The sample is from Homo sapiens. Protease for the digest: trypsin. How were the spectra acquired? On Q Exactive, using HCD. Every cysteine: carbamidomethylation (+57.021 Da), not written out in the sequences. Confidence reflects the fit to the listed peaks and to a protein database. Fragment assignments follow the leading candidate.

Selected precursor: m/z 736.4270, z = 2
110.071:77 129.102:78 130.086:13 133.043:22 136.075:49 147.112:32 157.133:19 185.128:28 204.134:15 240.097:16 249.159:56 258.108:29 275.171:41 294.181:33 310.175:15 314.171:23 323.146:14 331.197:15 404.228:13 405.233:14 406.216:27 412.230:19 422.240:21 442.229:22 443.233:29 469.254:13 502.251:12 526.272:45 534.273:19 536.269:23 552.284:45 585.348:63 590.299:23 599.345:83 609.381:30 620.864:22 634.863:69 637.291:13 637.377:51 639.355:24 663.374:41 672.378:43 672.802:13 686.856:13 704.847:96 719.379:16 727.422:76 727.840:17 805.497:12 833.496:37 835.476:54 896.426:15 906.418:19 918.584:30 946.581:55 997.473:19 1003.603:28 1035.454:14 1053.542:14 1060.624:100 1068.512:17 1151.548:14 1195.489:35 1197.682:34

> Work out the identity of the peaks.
{"y1 +K": 147.112, "y2 +G": 204.134, "y3 +A": 275.171, "y4 +H": 412.230, "y5 +G": 469.254, "y6 +G": 526.272, "y7 +I": 639.355, "y9 +PV": 835.476, "b6": 637.377, "b8 +PV": 833.496, "b9 +I": 946.581, "b10 +G": 1003.603, "b11 +G": 1060.624, "b12 +H": 1197.682, "b12^2": 599.345, "b13^2 +A": 634.863, "b14^2 +G": 663.374, "y1-H2O": 129.102, "y1-NH3": 130.086, "a6": 609.381, "a8": 805.497, "a9": 918.584, "p-H2O^2": 727.422, "internal GGHA": 323.146, "H immonium": 110.071}

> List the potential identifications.
PARVNVPVIGGHAGK
Reliability: confident

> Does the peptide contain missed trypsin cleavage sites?
The chain stayed uncut after R3, which makes 1.